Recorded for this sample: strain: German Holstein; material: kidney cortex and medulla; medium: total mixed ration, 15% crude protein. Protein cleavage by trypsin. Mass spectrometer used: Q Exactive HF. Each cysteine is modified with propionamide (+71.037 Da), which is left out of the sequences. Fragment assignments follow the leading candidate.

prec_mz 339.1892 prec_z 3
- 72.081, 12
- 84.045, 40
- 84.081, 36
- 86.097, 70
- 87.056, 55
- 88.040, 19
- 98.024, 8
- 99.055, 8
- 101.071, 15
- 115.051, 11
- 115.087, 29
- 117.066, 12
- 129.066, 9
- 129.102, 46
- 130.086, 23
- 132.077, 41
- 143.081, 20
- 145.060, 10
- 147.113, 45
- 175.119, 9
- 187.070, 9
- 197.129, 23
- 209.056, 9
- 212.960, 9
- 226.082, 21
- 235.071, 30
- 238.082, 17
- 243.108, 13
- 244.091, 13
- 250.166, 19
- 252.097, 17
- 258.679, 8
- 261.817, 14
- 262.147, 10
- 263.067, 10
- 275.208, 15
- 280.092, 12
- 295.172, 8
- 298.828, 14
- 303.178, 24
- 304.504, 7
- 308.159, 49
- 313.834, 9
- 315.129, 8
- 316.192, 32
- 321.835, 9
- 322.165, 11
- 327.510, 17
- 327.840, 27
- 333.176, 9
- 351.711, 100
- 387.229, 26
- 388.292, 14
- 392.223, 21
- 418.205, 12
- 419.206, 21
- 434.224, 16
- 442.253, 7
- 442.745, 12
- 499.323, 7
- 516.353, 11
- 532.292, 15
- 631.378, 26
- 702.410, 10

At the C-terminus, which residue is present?
That is lysine (K).

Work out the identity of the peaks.
147.11 y1 +K, 275.21 y2 +K, 388.29 y3 +I, 516.35 y4 +Q, 258.68 y4++, 631.38 y5 +D, 316.19 y5++, 702.41 y6 +A, 351.71 y6++, 387.23 y7++ +A, 243.11 b2 +NQ, 129.10 y1-H2O, 130.09 y1-NH3, 499.32 y4-NH3, 250.17 y4-NH3++, 442.25 y8-H2O++, 442.75 y8-NH3++, 226.08 b2-NH3, 87.06 a1, 315.13 internal ADQ, 84.05 Q-NH3 immonium, 84.08 K-NH3 immonium, 86.10 L/I immonium, 88.04 D immonium, 101.07 Q immonium

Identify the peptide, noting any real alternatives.
NQAADQIKK, 99%

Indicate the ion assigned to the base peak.
It is y6++ at m/z 351.711: the last 6 residues (ADQIKK), charge 2+.

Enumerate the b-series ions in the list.
b2.

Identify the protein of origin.
Succinate--CoA ligase [GDP-forming] subunit beta, mitochondrial (SUCLG2, Q3MHX5), residues 219 to 227 (shared; other genes: 1).

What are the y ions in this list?
y1, y2, y3, y4, y5, y6 and y7.